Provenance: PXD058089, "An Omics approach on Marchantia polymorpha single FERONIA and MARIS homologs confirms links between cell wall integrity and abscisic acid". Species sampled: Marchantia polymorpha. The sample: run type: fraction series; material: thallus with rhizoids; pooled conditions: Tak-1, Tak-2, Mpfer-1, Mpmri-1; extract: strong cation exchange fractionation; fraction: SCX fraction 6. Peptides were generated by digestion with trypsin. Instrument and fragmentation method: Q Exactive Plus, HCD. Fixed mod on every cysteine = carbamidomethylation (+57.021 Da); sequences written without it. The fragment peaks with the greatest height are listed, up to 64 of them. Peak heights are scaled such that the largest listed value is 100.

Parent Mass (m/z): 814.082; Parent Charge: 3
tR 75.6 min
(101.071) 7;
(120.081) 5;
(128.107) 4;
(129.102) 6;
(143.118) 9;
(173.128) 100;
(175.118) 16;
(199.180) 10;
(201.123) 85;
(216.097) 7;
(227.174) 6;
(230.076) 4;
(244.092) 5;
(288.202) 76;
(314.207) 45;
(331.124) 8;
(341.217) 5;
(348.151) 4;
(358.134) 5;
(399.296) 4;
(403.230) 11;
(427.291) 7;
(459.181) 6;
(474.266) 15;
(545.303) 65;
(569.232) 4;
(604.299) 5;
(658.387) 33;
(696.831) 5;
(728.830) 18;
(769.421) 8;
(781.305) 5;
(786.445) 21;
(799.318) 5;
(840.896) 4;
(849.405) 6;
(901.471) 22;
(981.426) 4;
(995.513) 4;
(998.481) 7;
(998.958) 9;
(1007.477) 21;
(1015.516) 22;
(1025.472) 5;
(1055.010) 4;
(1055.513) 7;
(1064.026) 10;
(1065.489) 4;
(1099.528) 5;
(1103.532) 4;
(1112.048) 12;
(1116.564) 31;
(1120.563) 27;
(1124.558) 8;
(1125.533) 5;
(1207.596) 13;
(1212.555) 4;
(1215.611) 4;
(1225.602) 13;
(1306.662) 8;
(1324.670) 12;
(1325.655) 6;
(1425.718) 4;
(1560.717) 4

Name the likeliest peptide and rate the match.
TVLISTQHDETVTNDQIAADLR (confidence 99%)

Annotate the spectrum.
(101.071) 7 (imm. Q);
(120.081) 5 (?);
(128.107) 4 (?);
(129.102) 6 (?);
(143.118) 9 (?);
(173.128) 100 (a2);
(175.118) 16 (y1);
(199.180) 10 (internal LI-CO);
(201.123) 85 (b2);
(216.097) 7 (internal TN);
(227.174) 6 (internal LI);
(230.076) 4 (internal ND);
(244.092) 5 (internal DQ);
(288.202) 76 (y2);
(314.207) 45 (b3);
(331.124) 8 (internal TND);
(341.217) 5 (?);
(348.151) 4 (?);
(358.134) 5 (internal NDQ);
(399.296) 4 (a4);
(403.230) 11 (y3);
(427.291) 7 (b4);
(459.181) 6 (internal TNDQ);
(474.266) 15 (y4);
(545.303) 65 (y5);
(569.232) 4 (?);
(604.299) 5 (b11-H2O(2+));
(658.387) 33 (y6);
(696.831) 5 (?);
(728.830) 18 (?);
(769.421) 8 (y7-NH3);
(781.305) 5 (?);
(786.445) 21 (y7);
(799.318) 5 (?);
(840.896) 4 (y15-NH3(2+));
(849.405) 6 (y15(2+));
(901.471) 22 (y8);
(981.426) 4 (?);
(995.513) 4 (b9);
(998.481) 7 (y9-NH3);
(998.958) 9 (y18-NH3(2+));
(1007.477) 21 (y18(2+));
(1015.516) 22 (y9);
(1025.472) 5 (?);
(1055.010) 4 (y19-H2O(2+));
(1055.513) 7 (y19-NH3(2+));
(1064.026) 10 (y19(2+));
(1065.489) 4 (?);
(1099.528) 5 (y10-NH3);
(1103.532) 4 (?);
(1112.048) 12 (y20-NH3(2+));
(1116.564) 31 (y10);
(1120.563) 27 (y20(2+));
(1124.558) 8 (b10);
(1125.533) 5 (?);
(1207.596) 13 (b11-H2O);
(1212.555) 4 (?);
(1215.611) 4 (?);
(1225.602) 13 (b11);
(1306.662) 8 (b12-H2O);
(1324.670) 12 (b12);
(1325.655) 6 (?);
(1425.718) 4 (b13);
(1560.717) 4 (?)

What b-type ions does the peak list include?
b2, b3, b4, b9, b10, b11, b12 and b13.

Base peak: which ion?
The peak at m/z 173.128 is the ion a2, which here means the first 2 residues (TV), charge 1+, minus CO.

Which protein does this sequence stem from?
S-adenosylmethionine synthase (AXG93_2167s1240, A0A176W434), residues 190 to 211.

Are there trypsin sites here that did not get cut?
No, none.